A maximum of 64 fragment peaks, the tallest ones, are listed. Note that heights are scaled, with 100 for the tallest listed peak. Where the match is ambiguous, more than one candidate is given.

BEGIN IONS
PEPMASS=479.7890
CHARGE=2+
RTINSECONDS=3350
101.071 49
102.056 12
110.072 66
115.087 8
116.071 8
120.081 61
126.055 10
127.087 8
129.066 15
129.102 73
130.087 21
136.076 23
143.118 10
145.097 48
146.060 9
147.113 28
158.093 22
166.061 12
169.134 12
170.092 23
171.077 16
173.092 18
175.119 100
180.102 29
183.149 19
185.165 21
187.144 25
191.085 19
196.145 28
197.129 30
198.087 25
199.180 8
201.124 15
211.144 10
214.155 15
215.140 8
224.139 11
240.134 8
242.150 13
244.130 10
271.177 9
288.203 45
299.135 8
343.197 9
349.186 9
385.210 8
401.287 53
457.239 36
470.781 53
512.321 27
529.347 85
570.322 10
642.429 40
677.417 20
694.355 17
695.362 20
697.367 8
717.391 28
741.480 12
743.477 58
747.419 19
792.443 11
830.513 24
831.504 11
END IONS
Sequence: QSTLQLLR
Posterior probability: 0.99
Modifications: none; Theoretical neutral mass: 957.5607 Da; Mass error: +2.8 ppm; Matched intensity: 39%; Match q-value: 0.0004; Taxon: Homo sapiens; Observed mass: 957.563 Da; Residues the ladder does not order: none
Peak labels:
| m/z | ion |
|---|---|
| 101.07 | a1 |
| 158.09 | y1-17 |
| 175.12 | y1 |
| 198.09 | b2-18 |
| 271.18 | y2-17 |
| 288.20 | y2 |
| 299.14 | b3-18 |
| 343.20 | internal TLQ |
| 401.29 | y3 |
| 470.78 | p-18(2+) |
| 512.32 | y4-17 |
| 529.35 | y4 |
| 642.43 | y5 |
| 743.48 | y6 |
| 830.51 | y7 |

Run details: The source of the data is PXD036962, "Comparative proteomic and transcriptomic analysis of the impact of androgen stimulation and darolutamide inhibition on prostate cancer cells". Taxon: Homo sapiens. Sample details: strain: VCaP; material: prostate cancer cell line. Protein cleavage by trypsin. Acquisition details: instrument Q Exactive Plus, fragmentation HCD.